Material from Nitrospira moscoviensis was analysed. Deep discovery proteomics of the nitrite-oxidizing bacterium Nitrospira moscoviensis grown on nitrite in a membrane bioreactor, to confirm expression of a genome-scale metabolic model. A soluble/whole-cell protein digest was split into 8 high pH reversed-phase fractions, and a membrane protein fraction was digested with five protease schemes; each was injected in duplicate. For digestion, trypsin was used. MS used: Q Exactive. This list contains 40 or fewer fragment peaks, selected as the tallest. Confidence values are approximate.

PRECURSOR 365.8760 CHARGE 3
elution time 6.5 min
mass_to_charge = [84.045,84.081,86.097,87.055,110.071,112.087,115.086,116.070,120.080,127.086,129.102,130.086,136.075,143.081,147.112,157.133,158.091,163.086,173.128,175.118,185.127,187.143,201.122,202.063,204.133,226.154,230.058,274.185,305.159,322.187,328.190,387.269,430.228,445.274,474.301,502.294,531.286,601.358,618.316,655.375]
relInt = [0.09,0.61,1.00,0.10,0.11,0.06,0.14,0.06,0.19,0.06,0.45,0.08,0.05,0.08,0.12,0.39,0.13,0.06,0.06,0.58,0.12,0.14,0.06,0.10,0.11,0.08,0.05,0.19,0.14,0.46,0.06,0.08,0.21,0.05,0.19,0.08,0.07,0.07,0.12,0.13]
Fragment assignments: y1 at 147.112; y2 at 204.133; y4 at 430.228; y6 at 655.375; y6++ at 328.190; b2 at 185.127; y1-H2O at 129.102; y1-NH3 at 130.086; a2 at 157.133; E-H2O immonium at 84.045; K-NH3 immonium at 84.081; L/I immonium at 86.097; N immonium at 87.055
Top candidate: ALAANPKPEGK [99%]
Calculated mass: 1094.6084 Da
Precursor error: -2.0 ppm
Cleavages seen: 5 of 10
Species: Nitrospira moscoviensis
Measured neutral mass: 1094.606 Da
Order not fixed by the main ion series: A1-L2, A3-N5, P6-K7, P8-E9